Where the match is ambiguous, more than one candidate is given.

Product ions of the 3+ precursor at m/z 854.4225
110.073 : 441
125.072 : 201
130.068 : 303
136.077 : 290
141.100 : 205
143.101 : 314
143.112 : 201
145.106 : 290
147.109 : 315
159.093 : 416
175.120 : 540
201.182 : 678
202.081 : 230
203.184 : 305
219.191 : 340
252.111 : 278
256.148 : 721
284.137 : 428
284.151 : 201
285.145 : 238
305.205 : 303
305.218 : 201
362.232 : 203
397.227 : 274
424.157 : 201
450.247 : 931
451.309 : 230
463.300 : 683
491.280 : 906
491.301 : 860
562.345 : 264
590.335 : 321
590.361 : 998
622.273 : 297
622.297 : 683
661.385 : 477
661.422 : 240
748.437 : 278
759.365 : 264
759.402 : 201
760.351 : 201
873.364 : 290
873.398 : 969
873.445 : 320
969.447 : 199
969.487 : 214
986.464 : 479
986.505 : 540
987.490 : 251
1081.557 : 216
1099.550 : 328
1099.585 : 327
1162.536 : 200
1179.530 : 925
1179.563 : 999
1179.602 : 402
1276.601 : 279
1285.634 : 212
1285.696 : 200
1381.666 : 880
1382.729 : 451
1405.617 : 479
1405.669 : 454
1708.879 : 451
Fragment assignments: 175.120 y1 | 450.247 y3 | 622.297 y5 | 759.365 y6 | 873.398 y7 | 986.464 y8 | 1099.550 y9 | 1285.634 y10 | 491.301 b1 | 590.361 b2 | 661.385 b3 | 748.437 b4 | 1179.563 b8 | 1276.601 b9 | 969.447 y8-NH3 | 1081.557 y9-H2O | 1162.536 b8-NH3 | 463.300 a1 | 202.081 SN internal | 252.111 NH internal | 397.227 PWI internal | 424.157 NHGD internal | 110.073 imm(H) | 159.093 imm(W)
Best hit: (+304.21)-WVASNDSDPWILNHGDFQR
Chance of being right: 99%
Backbone bonds with an ion: 13 of 18 | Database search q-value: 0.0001 | Measured neutral mass: 2560.246 Da | Residues the ladder does not order: N5-D8, G15-D16, F17-Q18

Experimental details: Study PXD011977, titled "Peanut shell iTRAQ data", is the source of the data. The sample derives from Arachis hypogaea. Conditions of this sample: run type: fraction series; material: shell; extract: high-pH reversed-phase peptide fraction; itraq channels: mixed treatment conditions. Protease for the digest: trypsin. Note that the instrument was TripleTOF 5600.